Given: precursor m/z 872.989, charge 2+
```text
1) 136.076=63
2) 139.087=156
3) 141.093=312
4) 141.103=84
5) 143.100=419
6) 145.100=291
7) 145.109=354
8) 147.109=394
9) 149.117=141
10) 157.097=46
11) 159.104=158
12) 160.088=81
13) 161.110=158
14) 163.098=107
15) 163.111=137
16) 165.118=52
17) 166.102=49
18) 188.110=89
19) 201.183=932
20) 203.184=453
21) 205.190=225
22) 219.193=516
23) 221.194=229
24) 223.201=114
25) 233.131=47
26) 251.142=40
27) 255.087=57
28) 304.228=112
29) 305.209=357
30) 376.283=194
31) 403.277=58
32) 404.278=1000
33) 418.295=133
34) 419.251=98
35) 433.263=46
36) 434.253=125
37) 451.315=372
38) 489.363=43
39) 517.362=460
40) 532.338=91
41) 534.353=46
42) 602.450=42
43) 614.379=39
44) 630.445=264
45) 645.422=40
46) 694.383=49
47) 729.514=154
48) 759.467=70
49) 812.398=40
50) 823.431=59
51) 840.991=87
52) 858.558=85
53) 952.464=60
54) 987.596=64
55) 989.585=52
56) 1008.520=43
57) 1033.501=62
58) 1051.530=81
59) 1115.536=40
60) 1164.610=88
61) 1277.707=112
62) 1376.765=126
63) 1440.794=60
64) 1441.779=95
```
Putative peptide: [+304.2054]-VIIVEEC[+57.0215]M[+15.9949]K[+304.2054] 99%
Chemical formula: C62[13C]14H133N17[15N]2O22S2
Monoisotopic mass: 1743.9724 Da
Share of listed intensity explained: 34%
Cleavages seen: 7 of 8
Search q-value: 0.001
From protein: Pyruvate dehydrogenase E1 component beta subunit (acoB, B0JP73)
Protein's organism: Microcystis aeruginosa
Precursor neutral mass: 1743.963 Da
Order taken from the database: C7-M8
Ion assignments: 451.315 = y(1), 1115.536 = y(6), 404.278 = b(1), 517.362 = b(2), 630.445 = b(3), 729.514 = b(4), 858.558 = b(5), 987.596 = b(6), 534.353 = y(2)-CH4SO, 694.383 = y(3)-CH4SO, 952.464 = y(5)-CH4SO, 1051.530 = y(6)-CH4SO, 1164.610 = y(7)-CH4SO, 1277.707 = y(8)-CH4SO, 376.283 = a(1), 489.363 = a(2), 602.450 = a(3), 840.991 = precursor-CH4SO++, 305.209 = intact tag

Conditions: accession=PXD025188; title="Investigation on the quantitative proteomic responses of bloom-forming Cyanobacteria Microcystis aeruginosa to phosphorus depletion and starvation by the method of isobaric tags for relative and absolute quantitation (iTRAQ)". Organism of origin: Microcystis aeruginosa. Recorded for this sample: strain: FACHB-905; material: cells; medium: BG-11 with varied phosphorus; time: 7 days; mixed conditions: phosphorus 5.4 mg/L (2 replicates), 0.054 mg/L (3 replicates), 0 mg/L (3 replicates); fraction: SCX fraction 6. The digest was prepared with trypsin. Setup: Q Exactive HF, HCD.